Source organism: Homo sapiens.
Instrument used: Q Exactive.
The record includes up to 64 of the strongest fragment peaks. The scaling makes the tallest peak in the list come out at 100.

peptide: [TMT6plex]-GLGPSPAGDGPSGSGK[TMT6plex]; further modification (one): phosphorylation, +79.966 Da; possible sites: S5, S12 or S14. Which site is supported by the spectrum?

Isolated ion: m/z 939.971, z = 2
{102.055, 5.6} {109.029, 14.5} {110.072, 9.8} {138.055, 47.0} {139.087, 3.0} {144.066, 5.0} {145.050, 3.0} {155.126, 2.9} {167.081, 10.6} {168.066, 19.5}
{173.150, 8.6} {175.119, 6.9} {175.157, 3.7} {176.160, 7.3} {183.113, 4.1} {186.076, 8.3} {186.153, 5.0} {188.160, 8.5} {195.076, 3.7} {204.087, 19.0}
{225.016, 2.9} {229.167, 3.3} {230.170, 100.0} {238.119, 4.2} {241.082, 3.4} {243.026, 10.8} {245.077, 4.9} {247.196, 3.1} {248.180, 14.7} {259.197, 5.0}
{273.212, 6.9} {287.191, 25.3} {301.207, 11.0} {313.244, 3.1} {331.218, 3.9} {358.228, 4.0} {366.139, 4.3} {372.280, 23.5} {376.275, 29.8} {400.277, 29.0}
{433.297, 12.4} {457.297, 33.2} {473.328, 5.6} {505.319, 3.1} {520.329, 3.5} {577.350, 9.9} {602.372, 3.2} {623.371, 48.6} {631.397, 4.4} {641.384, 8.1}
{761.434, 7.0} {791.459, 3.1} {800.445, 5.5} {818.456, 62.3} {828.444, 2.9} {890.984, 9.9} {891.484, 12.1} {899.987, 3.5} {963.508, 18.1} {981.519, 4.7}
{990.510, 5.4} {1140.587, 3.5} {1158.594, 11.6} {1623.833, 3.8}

The assignment to S5 agrees with y6+ at 761.434, y7+ at 818.456 and y11+ at 1158.594, while the assignment to S12 does not. The modification must be on S5, not on S14, to fit y4+ at 577.350, y7+ at 818.456 and y11+ at 1158.594. Modified at S5: [TMT6plex]-GLGPS[Phospho]PAGDGPSGSGK[TMT6plex].

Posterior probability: 99%
Fragment assignments: 376.275 -> y1+, 433.297 -> y2+, 520.329 -> y3+, 577.350 -> y4+, 761.434 -> y6+, 818.456 -> y7+, 990.510 -> y9+, 1158.594 -> y11+, 287.191 -> b1+, 400.277 -> b2+, 457.297 -> b3+, 800.445 -> y7-H2O+, 1140.587 -> y11-H2O+, 623.371 -> b5-H3PO4+, 791.459 -> b7-H3PO4+, 963.508 -> b9-H3PO4+, 259.197 -> a1+, 372.280 -> a2+, 890.984 -> p-H3PO4++, 230.170 -> tag ion, 891.484 -> p-H3PO4++ 13C